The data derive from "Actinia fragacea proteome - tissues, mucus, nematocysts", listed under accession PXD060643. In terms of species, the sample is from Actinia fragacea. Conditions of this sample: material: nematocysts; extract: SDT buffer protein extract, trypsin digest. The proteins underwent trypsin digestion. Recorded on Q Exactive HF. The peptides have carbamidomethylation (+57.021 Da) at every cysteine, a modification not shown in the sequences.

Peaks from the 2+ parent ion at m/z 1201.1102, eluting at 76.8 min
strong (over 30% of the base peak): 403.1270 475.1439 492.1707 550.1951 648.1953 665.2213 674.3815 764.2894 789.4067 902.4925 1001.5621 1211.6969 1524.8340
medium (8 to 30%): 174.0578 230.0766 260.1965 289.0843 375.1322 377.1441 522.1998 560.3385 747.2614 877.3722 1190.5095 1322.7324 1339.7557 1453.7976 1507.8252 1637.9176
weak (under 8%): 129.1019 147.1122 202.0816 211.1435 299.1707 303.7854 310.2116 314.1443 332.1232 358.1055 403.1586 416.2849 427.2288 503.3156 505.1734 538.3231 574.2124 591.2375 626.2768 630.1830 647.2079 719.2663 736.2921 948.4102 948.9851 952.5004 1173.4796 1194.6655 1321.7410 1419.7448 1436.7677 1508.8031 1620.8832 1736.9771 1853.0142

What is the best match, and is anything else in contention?
- [+42.0106]-MDNFDVIANQPIVIDNGSGVIK (99%)

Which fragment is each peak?
y1-18: 129.1019
y1: 147.1122
b1: 174.0578
int. GSG: 202.0816
int. PI: 211.1435
int. DN: 230.0766
y2: 260.1965
b2: 289.0843
int. IAN: 299.1707
int. PIV: 310.2116
int. ANQ: 314.1443
a3: 375.1322
int. DNF: 377.1441
b3: 403.1270
y4: 416.2849
int. IANQ: 427.2288
int. DNFD: 492.1707
y5: 503.3156
a4: 522.1998
int. PIVID: 538.3231
b4: 550.1951
y6: 560.3385
b5-18: 647.2079
b5-17: 648.1953
b5: 665.2213
y7: 674.3815
a6: 736.2921
b6-17: 747.2614
b6: 764.2894
y8: 789.4067
b7: 877.3722
y9: 902.4925
b8: 948.4102
y10: 1001.5621
b10-17: 1173.4796
b10: 1190.5095
y12-17: 1194.6655
y12: 1211.6969
y13-18: 1321.7410
y13-17: 1322.7324
y13: 1339.7557
y14-17: 1436.7677
y14: 1453.7976
y15: 1524.8340
y16-17: 1620.8832
y16: 1637.9176
y17: 1736.9771

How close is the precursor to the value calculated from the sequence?
The calculated value is m/z 1201.1070, and the resulting error is +2.6 ppm.

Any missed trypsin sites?
Zero missed sites.

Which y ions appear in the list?
y1, y2, y4, y5, y6, y7, y8, y9, y10, y12, y13, y14, y15, y16 and y17.